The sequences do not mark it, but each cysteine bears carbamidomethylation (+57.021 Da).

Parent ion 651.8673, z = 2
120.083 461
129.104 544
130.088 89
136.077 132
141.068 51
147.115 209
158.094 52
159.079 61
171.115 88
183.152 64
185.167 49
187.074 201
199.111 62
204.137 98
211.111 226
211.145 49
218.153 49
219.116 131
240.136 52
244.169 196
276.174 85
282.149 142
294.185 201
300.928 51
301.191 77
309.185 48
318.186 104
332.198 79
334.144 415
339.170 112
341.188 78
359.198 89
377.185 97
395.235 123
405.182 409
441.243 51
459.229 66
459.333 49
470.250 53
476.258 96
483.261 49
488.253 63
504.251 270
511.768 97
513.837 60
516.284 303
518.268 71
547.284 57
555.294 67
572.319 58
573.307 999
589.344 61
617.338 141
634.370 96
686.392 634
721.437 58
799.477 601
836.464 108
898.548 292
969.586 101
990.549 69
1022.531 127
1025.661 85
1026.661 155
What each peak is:
imm F 120.083
y1-H2O 129.104
y1-NH3 130.088
y1 147.115
a2 159.079
internal AV 171.115
b2 187.074
y2 204.137
internal FA 219.116
internal FAV 318.186
y4 332.198
b3 334.144
a4 377.185
b4 405.182
a5 476.258
b5 504.251
y6 516.284
y7-H2O 555.294
y7 573.307
a6 589.344
b6 617.338
y8 686.392
y9 799.477
y10 898.548
y11 969.586
First choice: GEFAVIIGPSGAGK
Est. probability: 75%
Other candidates: GEFAVILGPSGAGK, probability 25%
Leucine and isoleucine cannot be told apart here.

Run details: Experimental condition: material: bacterial cells; medium: meat simulation medium; time: exponential growth phase. Peptides were produced with trypsin as the protease. Acquisition: HCD on Q Exactive HF-X.